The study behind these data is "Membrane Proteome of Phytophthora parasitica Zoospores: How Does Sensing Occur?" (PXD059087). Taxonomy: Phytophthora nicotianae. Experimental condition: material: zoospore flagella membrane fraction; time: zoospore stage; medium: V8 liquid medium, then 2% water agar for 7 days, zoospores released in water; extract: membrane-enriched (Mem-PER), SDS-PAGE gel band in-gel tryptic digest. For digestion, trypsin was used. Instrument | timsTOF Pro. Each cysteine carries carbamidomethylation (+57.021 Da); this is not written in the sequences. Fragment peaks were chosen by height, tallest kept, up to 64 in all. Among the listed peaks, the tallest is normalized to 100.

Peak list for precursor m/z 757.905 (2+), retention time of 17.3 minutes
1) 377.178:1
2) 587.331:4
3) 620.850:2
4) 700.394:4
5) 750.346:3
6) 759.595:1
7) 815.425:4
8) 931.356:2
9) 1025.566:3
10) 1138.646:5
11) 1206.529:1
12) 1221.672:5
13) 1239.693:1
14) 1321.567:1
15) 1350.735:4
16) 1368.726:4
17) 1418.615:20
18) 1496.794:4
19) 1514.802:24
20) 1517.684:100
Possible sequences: {"HAPIHTSAPLLTEQ": 0.90}
Calculated mass: 1513.7889 Da; Share of listed intensity explained: 28%; Backbone bonds with an ion: 5 of 13; Protein match: ATP synthase subunit beta (AM587_10013144, W2GK80); Residues: 131-144
Fragment assignments:
y6 700.394
b8 815.425
b10 1025.566
b11 1138.646
b12 1239.693
b13 1368.726
b12-H2O 1221.672
b13-H2O 1350.735
precursor 1514.802